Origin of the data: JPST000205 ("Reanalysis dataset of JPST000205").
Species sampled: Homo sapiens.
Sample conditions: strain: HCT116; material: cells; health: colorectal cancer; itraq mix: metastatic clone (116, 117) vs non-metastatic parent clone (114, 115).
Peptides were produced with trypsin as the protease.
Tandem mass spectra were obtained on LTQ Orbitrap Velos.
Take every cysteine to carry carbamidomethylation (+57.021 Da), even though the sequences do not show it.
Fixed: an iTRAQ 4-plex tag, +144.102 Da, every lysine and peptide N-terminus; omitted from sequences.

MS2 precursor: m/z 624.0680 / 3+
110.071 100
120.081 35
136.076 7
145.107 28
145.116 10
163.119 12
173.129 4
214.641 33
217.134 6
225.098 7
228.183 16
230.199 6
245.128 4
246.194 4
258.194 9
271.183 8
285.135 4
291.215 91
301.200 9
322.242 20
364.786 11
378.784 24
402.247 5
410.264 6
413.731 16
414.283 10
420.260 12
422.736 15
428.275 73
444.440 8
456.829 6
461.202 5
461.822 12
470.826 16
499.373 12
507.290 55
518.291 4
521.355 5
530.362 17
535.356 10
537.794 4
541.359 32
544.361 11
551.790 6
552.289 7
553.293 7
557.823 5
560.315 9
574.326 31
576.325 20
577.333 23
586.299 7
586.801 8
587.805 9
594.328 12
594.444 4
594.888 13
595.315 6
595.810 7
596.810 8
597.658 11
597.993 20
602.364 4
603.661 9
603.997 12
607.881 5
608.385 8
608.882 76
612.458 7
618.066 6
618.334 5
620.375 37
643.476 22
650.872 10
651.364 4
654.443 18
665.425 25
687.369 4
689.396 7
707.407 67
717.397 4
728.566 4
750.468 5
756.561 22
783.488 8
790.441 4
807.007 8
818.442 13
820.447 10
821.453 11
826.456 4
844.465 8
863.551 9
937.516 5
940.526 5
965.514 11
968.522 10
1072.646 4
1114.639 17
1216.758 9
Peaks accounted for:
* 291.215 = y_1
* 428.275 = y_2
* 214.641 = y_2++
* 541.359 = y_3
* 271.183 = y_3++
* 654.443 = y_4
* 783.488 = y_5
* 1114.639 = y_8
* 557.823 = y_8++
* 750.468 = y_10++
* 807.007 = y_11++
* 258.194 = b_1
* 643.476 = b_3
* 322.242 = b_3++
* 756.561 = b_4
* 378.784 = b_4++
* 470.826 = b_6++
* 544.361 = b_7++
* 1216.758 = b_8
* 608.882 = b_8++
* 665.425 = b_9++
* 410.264 = y_2-H2O
* 461.822 = b_6-H2O++
* 535.356 = b_7-H2O++
* 230.199 = a_1
* 728.566 = a_4
* 618.066 = parent-H2O+++
* 461.202 = int(PSFE)
* 499.373 = int(LKL)
* 687.369 = int(PSFELL)
* 110.071 = H immonium
* 120.081 = F immonium
Top hit: ILKLPSFELLHK
Chance of being right: 0.99
Mods: only the fixed ones | Molecular formula: C82[13C]9H152N19[15N]3O19 | Share of listed intensity explained: 49% | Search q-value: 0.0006 | From protein: DNA damage-binding protein 1 (DDB1, Q16531) | Organism: Homo sapiens | Residues the ladder does not order: P5-S6